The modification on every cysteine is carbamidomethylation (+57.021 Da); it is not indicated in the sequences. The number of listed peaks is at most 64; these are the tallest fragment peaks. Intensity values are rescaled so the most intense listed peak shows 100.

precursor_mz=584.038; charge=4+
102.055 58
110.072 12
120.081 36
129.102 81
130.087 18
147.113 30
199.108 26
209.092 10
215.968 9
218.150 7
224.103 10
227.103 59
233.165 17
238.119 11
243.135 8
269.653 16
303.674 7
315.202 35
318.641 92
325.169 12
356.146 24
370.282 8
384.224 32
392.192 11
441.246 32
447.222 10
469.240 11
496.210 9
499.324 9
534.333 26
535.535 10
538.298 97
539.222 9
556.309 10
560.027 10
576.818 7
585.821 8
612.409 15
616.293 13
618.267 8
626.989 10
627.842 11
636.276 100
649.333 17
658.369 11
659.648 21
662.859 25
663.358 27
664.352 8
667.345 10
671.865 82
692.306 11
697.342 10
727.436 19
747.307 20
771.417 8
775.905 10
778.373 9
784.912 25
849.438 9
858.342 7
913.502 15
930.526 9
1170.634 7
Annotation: 147.113 (y1), 218.150 (y2), 315.202 (y3), 539.222 (y5), 636.276 (y6), 318.641 (y6++), 496.210 (y9++), 129.102 (b2++), 370.282 (b3), 499.324 (b4), 612.409 (b5), 727.436 (b6), 913.502 (b8), 1170.634 (b10), 585.821 (b10++), 671.865 (b12++), 784.912 (b14++), 849.438 (b15++), 130.087 (y1-NH3), 384.224 (y4-H3PO4), 441.246 (y5-H3PO4), 538.298 (y6-H3PO4), 618.267 (y6-H2O), 269.653 (y6-H3PO4++), 667.345 (y7-H3PO4), 747.307 (y7-H2O), 447.222 (y9-H3PO4++), 576.818 (b10-H2O++), 662.859 (b12-H2O++), 775.905 (b14-H2O++), 778.373 (precursor+++), 199.108 (internal-PE-CO), 209.092 (internal-PE-H2O), 227.103 (internal-PE), 243.135 (internal-LE), 356.146 (internal-PEE), 102.055 (imm(E)), 663.358 (b12-H2O++ iso1)
Candidate: KKLELDGEKETAPEEPGS(ph)PAK, secure
Elemental formula: C97H162N25O39P
Backbone bonds with an ion: 14 of 20
Species: Homo sapiens
Measured neutral mass: 2332.123 Da

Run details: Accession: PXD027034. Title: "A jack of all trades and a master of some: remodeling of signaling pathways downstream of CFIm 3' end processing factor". Organism of origin: Homo sapiens. Sample conditions: material: cultured cells (cell line). The mass spectrometer used for acquisition was Q Exactive HF.